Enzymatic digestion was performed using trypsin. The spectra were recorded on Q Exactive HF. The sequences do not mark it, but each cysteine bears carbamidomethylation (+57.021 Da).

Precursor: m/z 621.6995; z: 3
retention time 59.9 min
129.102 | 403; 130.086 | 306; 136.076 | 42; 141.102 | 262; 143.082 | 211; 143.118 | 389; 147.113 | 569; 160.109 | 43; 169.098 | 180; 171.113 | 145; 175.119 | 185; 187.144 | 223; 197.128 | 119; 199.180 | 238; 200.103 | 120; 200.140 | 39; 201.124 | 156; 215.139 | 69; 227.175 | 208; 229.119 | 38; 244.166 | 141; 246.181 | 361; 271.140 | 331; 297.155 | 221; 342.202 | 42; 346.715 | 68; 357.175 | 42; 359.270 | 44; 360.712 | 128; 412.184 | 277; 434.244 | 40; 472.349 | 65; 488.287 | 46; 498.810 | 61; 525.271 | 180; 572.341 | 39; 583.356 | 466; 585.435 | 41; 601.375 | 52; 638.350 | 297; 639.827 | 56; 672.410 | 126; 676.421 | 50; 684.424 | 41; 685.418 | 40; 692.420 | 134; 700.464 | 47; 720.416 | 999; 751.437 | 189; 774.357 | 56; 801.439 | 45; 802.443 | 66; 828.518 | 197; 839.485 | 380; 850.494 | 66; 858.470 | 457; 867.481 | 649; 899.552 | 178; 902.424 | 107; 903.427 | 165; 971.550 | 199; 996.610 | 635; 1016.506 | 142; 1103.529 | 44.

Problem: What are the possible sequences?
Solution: VVRVEHFPAQDLLIVK [99%]

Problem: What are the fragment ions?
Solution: {"y1-H2O": 129.10, "y1-NH3": 130.09, "int. PA-CO": 141.10, "y1": 147.11, "int. PA": 169.10, "int. LL-CO": 199.18, "int. AQ": 200.10, "int. VE-CO": 201.12, "int. LL": 227.18, "int. VE": 229.12, "y2": 246.18, "int. PAQ": 297.16, "int. DLL": 342.20, "int. QDL": 357.18, "y3": 359.27, "b6 2+": 360.71, "int. PAQD": 412.18, "b7 2+": 434.24, "y4": 472.35, "y9 2+": 498.81, "int. PAQDL": 525.27, "y10 2+": 572.34, "b5": 583.36, "y5": 585.44, "int. PAQDLL": 638.35, "b11 2+": 639.83, "a6": 692.42, "y6": 700.46, "b6": 720.42, "y7": 828.52, "a7": 839.49, "b7": 867.48, "y8": 899.55, "y9": 996.61}

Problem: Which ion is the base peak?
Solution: Ion b6 is the peak at m/z 720.416: the first 6 residues (VVRVEH), charge 1+.

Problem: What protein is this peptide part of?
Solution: Ribosome maturation factor RimM (rimM, A0ACD4B1K8, Microbacterium maritypicum), residues 135 to 150.

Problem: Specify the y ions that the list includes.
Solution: y1, y2, y3, y4, y5, y6, y7, y8, y9 and y10.